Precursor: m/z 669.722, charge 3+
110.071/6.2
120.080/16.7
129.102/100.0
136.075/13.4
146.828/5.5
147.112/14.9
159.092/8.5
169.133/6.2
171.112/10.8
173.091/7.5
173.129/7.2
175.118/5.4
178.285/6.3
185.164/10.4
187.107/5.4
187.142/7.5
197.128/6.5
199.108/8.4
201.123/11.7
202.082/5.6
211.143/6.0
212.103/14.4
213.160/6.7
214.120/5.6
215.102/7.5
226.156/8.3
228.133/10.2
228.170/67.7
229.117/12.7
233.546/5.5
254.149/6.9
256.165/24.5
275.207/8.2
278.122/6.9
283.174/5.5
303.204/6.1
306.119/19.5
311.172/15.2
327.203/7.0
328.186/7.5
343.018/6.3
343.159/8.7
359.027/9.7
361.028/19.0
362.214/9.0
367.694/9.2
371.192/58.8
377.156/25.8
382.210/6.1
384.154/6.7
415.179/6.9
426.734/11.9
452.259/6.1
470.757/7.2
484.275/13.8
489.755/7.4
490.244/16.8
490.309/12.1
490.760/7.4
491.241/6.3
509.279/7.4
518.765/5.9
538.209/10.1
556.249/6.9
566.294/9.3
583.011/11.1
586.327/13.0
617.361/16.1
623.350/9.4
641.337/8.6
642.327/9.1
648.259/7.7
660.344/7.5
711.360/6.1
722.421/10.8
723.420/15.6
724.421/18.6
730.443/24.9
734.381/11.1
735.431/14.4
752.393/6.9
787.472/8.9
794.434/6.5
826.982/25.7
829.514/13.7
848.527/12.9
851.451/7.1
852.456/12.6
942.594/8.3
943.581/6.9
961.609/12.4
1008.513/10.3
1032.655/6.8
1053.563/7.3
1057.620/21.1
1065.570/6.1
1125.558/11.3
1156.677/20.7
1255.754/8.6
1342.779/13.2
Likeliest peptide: (+57.02)-VPTPNVSVVDLVINVEKK (prob. 70%)
Precursor neutral mass: 2006.144 Da
Peak assignments: a1 = 129.102, y1 = 147.112, a2 = 226.156, b2 = 254.149, y2 = 275.207, internal PNV = 311.172, a3 = 327.203, internal VDL = 328.186, internal NVE = 343.159, b4 = 452.259, b5 = 566.294, y5 = 617.361, y6 = 730.443, b7-H2O = 734.381, b7 = 752.393, y15²⁺ = 826.982, y7 = 829.514, b8 = 851.451, y8 = 942.594, y9 = 1057.620, b10 = 1065.570, y10 = 1156.677, y11 = 1255.754, y12 = 1342.779

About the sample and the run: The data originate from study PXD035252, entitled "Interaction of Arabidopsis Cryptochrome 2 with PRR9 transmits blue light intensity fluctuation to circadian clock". The sample comes from Arabidopsis thaliana. Two-week-old PRR9:PRR9-GFP seedlings, 5 h blue light; GFP-Trap immunoprecipitation, on-bead trypsin digestion; 20 cm EASY-Spray C18 nanoLC, 75 min gradient; Orbitrap Fusion Lumos DDA with HCD; Proteome Discoverer 2.4 with phosphorylation as variable modification. Recorded for this sample: genotype: PRR9:PRR9-GFP transgenic; material: seedlings; treatment: blue light 40 µmol m-2 s-1; time: 5 h blue light from ZT0 (ZT5); medium: MS medium with 3% sucrose; extract: GFP-Trap immunoprecipitation of PRR9-GFP, on-bead trypsin digest. The peptides come from proteins digested with trypsin. Mass spectrometer: Orbitrap Fusion Lumos. Fragmentation method: HCD.